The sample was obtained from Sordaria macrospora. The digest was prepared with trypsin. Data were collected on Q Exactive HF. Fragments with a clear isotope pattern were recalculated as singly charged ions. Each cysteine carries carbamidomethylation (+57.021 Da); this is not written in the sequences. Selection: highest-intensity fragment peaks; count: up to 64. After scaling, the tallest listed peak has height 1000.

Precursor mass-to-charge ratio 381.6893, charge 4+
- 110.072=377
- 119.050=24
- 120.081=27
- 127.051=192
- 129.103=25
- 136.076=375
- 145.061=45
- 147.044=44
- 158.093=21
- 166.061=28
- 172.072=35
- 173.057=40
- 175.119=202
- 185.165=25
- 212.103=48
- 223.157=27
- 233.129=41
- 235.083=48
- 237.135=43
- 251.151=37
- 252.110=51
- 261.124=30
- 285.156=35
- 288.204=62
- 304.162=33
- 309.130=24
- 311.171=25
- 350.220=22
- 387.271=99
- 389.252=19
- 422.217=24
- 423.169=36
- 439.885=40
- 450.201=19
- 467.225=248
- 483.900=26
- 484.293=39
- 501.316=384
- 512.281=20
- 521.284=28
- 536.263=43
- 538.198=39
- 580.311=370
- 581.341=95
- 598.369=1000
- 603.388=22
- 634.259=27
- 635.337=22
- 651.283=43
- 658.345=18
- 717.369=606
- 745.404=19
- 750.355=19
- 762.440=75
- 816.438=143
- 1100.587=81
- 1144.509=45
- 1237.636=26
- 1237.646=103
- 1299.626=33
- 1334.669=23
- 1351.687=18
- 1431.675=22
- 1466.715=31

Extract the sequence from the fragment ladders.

The precursor, m/z 381.6893 with charge state 4+, has neutral mass 1522.728 Da.

y ladder from the C-terminus, baseline water + proton = 19.018:
y1 175.119: +156.101 = R
y2 304.162: +129.043 = E
y3 467.225: +163.063 = Y
y4 580.311: +113.086 = L/I
y5 717.369: +137.058 = H
y6 816.438: +99.069 = V
y 1100.587: +284.149 = a gap (could be Q + R, in either order)
y 1237.646: +137.059 = H
y 1351.687: +114.041 = N
y 1466.715: +115.028 = D
Whole peptide (MH+) minus the last y ion: 57.02 = G

The steps fix GDNH<284.149>VHLYER, where a mass stands for residues that they leave open. Mass does not tell L from I, so L stands for either.

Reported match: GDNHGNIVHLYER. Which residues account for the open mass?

GNI accounts for the 284.149 gap (calc. 284.148).
Peptide mass: 1522.728 Da (calculated).

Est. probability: 0.99
Ion assignments: 175.119 = y_1 | 304.162 = y_2 | 467.225 = y_3 | 580.311 = y_4 | 717.369 = y_5 | 816.438 = y_6 | 1100.587 = y_9 | 1237.646 = y_10 | 1351.687 = y_11 | 1466.715 = y_12 | 173.057 = b_2 | 158.093 = y_1-17 | 450.201 = y_3-17 | 1334.669 = y_11-17 | 145.061 = a_2 | 172.072 = int. GN | 223.157 = int. HL-28 | 237.135 = int. VH | 251.151 = int. HL | 252.110 = int. NH | 285.156 = int. GNI | 309.130 = int. NHG | 350.220 = int. IVH | 422.217 = int. HGNI | 110.072 = H immonium | 136.076 = Y immonium